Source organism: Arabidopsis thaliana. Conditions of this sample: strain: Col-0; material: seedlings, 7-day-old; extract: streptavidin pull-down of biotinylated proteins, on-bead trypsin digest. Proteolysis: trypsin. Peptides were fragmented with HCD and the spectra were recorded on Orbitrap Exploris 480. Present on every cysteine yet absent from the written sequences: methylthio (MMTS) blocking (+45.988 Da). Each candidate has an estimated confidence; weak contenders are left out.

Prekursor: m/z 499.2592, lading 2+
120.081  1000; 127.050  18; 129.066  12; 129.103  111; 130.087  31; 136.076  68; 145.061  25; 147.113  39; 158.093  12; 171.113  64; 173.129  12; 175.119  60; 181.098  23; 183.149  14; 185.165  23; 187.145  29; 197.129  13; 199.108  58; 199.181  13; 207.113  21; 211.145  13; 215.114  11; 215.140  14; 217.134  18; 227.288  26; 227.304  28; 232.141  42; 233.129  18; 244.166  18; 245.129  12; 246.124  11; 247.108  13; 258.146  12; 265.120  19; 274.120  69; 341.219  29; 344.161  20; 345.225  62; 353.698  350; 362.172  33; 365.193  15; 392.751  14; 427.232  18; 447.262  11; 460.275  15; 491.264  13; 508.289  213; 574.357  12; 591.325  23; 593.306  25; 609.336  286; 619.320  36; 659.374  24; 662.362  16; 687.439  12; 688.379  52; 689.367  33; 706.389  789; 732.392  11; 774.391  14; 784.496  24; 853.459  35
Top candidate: GSFPTYLGR (0.99)
PTMs: none
Chemical formula: C46H68N12O13
Mass error: +1.0 ppm
Intensity explained: 83%
Bonds covered: 7 of 8
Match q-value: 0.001
Observed mass: 996.504 Da
Assigned peaks: 175.119 -> y1; 232.141 -> y2; 345.225 -> y3; 508.289 -> y4; 609.336 -> y5; 706.389 -> y6; 353.698 -> y6++; 853.459 -> y7; 427.232 -> y7++; 145.061 -> b2; 158.093 -> y1-NH3; 215.114 -> y2-NH3; 491.264 -> y4-NH3; 591.325 -> y5-H2O; 688.379 -> y6-H2O; 689.367 -> y6-NH3; 127.050 -> b2-H2O; 274.120 -> b3-H2O; 171.113 -> int LG; 181.098 -> int PT-H2O; 199.108 -> int PT; 217.134 -> int FP-CO; 245.129 -> int FP; 247.108 -> int TY-H2O; 265.120 -> int TY; 344.161 -> int PTY-H2O; 362.172 -> int PTY; 120.081 -> Imm-F; 136.076 -> Imm-Y